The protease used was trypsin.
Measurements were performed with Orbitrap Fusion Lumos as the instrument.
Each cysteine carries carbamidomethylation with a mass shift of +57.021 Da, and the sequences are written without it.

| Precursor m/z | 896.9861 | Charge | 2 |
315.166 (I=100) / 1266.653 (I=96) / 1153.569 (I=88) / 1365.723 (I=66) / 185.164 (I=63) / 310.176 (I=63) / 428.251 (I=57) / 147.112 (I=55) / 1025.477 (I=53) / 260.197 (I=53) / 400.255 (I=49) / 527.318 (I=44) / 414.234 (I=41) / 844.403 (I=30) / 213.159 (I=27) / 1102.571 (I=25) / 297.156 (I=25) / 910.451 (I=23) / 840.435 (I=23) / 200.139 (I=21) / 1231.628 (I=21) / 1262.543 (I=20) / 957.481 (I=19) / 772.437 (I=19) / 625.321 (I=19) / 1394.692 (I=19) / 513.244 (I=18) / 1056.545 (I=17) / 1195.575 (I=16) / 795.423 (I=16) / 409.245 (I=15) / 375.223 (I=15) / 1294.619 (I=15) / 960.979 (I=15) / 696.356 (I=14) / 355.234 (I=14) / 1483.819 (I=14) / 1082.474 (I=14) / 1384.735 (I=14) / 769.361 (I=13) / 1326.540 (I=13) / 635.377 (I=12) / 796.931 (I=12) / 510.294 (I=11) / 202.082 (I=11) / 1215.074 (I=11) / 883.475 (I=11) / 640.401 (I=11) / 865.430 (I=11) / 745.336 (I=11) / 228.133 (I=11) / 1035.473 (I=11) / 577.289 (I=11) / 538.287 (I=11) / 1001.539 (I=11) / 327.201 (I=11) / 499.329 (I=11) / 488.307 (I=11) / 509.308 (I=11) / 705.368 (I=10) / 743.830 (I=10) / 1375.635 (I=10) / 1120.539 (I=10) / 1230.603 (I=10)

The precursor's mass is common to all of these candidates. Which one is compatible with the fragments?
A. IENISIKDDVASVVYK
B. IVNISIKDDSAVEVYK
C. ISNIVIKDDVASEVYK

The answer is C.

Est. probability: 0.99
Ions assigned: {"y1": 147.112, "y2": 310.176, "y3": 409.245, "y4": 538.287, "y5": 625.321, "y6": 696.356, "y7": 795.423, "y8": 910.451, "y9": 1025.477, "y9^2+": 513.244, "y10": 1153.569, "y10^2+": 577.289, "y11": 1266.653, "y12": 1365.723, "y14^2+": 796.931, "y15^2+": 840.435, "b3": 315.166, "b4": 428.251, "b5": 527.318, "b6": 640.401, "b13": 1384.735, "b14": 1483.819, "b3-H2O": 297.156, "b5-H2O": 509.308, "b5-NH3": 510.294, "a4": 400.255, "int(IV-CO)": 185.164, "int(NI-CO)": 200.139, "int(SN)": 202.082, "int(IV)": 213.159, "int(NI)": 228.133, "int(NIV)": 327.201, "int(SNIV)": 414.234}